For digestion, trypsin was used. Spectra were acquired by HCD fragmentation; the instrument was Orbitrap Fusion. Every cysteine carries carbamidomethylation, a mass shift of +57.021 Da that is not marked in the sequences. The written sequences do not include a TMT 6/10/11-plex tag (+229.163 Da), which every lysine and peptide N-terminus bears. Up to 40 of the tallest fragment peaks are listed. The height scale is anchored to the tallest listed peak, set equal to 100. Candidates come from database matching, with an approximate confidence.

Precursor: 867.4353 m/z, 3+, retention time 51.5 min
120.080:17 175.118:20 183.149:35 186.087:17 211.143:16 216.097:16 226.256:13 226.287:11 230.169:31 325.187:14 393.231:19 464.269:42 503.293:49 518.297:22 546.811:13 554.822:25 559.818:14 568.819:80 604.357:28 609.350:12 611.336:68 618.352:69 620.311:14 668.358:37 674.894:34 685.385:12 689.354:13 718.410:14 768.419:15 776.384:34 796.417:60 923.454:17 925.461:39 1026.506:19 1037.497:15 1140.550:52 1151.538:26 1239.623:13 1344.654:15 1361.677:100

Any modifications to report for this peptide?
No, none to report.

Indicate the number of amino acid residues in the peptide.
Peptide length = 21 residues.

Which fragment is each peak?
175.118 [y(1) +R]; 503.293 [y(4) +QVT]; 689.354 [y(6) +AD]; 776.384 [y(7) +S]; 923.454 [y(8) +F]; 1037.497 [y(9) +N]; 1151.538 [y(10) +N]; 1361.677 [y(12) +PL]; 393.231 [b(1) +Y]; 464.269 [b(2) +A]; 611.336 [b(3) +F]; 668.358 [b(4) +G]; 796.417 [b(5) +Q]; 925.461 [b(6) +E]; 1026.506 [b(7) +T]; 1140.550 [b(8) +N]; 1239.623 [b(9) +V]; 1344.654 [y(12)-NH3]; 768.419 [a(5)]; 183.149 [internal-PL-CO]; 186.087 [internal-GQ]; 211.143 [internal-PL]; 216.097 [internal-TN]; 325.187 [internal-PLN]; 120.080 [imm(F)]; 230.169 [whole tag]

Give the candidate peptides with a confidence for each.
YAFGQETNVPLNNFSADQVTR
Est. probability: 0.99